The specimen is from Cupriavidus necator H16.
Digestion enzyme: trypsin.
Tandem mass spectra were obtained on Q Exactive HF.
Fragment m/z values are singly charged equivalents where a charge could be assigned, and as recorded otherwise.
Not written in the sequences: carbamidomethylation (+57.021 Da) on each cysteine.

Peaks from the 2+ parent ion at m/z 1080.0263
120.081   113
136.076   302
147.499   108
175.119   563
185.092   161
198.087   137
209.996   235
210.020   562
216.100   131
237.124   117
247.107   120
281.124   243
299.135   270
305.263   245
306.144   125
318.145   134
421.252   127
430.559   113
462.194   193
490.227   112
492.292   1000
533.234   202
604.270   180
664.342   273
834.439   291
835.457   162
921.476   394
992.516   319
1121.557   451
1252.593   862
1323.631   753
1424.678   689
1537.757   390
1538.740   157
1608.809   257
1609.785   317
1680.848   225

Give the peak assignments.
| m/z | ion |
|---|---|
| 175.12 | y1 |
| 421.25 | y3 |
| 492.29 | y4 |
| 664.34 | y6 |
| 834.44 | y8 |
| 921.48 | y9 |
| 992.52 | y10 |
| 1121.56 | y11 |
| 1252.59 | y12 |
| 1323.63 | y13 |
| 1424.68 | y14 |
| 1537.76 | y15 |
| 1608.81 | y16 |
| 216.10 | b3 |
| 198.09 | b3-18 |
| 299.14 | b4-18 |
| 462.19 | b5-18 |
| 533.23 | b6-18 |
| 604.27 | b7-18 |
| 306.14 | internal YAA |
| 120.08 | immonium F |
| 136.08 | immonium Y |

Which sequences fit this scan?
GGTTYAALTAMEASGIGDAFVR, almost certain

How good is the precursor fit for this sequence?
The theoretical value, m/z 1080.0255, yields a relative error of +0.7 ppm.

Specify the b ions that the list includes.
b3.